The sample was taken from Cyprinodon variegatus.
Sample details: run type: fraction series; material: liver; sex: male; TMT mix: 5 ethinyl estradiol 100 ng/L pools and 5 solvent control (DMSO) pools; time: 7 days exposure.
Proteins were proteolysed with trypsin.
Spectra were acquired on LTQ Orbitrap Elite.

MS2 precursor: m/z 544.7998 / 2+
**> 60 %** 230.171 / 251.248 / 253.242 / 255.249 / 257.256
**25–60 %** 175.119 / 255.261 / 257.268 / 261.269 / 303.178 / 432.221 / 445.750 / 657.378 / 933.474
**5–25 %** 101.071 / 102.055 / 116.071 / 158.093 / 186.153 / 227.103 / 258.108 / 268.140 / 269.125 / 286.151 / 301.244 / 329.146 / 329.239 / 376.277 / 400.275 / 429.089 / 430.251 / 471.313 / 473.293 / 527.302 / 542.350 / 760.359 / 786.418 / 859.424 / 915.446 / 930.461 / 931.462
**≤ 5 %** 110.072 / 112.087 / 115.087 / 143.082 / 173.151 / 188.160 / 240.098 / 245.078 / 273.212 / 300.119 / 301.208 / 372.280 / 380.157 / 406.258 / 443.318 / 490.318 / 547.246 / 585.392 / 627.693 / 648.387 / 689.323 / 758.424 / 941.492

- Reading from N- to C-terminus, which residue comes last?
  R = arginine.

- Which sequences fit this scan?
  [+229.1629]-VAAADEQR (confidence 99%)

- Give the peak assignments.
  y1	175.119
y2	303.178
y3	432.221
y4	547.246
y6	689.323
y7	760.359
b1	329.239
b2	400.275
b3	471.313
b4	542.350
b5	657.378
b6	786.418
y1-NH3	158.093
y2-NH3	286.151
a1	301.244
a2	372.280
a3	443.318
a6	758.424
int AAD	258.108
int AAAD	329.146
imm Q	101.071
imm E	102.055
imm R-NH3	112.087
tag ion	230.171

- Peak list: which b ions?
  b1, b2, b3, b4, b5 and b6.

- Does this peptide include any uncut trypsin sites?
  Missed sites: 0.

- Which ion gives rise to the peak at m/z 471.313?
  The peak at m/z 471.313 is the ion b3, which here means the first 3 residues (VAA), charge 1+.

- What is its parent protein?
  Vigilin (A0A3Q2GMX5), residues 1215 to 1222.